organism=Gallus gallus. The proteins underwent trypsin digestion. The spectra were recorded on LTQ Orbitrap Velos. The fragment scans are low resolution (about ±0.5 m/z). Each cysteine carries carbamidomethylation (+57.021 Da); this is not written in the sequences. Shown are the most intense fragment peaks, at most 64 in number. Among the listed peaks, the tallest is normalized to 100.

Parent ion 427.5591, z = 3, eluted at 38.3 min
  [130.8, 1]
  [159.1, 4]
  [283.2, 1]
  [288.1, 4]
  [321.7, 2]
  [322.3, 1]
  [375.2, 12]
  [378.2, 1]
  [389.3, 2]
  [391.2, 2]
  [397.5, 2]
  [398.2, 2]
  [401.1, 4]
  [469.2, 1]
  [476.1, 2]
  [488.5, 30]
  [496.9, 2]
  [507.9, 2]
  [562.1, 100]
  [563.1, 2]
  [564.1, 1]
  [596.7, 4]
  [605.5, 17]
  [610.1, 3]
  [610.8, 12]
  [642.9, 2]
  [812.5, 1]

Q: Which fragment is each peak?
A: 321.7 -> y6(2+), 488.5 -> y9(2+), 562.1 -> y10(2+), 375.2 -> y10(3+), 605.5 -> y11(2+), 159.1 -> b2, 401.1 -> y4-NH3, 288.1 -> b3-H2O

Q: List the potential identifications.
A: ASFYGLSHAVTK (confidence 0.99)

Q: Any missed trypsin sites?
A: None present.

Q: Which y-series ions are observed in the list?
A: y6, y9, y10 and y11.

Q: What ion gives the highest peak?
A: The annotation at m/z 562.1 is y10(2+), which stands for the last 10 residues (FYGLSHAVTK), charge 2+.

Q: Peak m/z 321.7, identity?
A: Identity of m/z 321.7: y6(2+) - the last 6 residues (SHAVTK), charge 2+.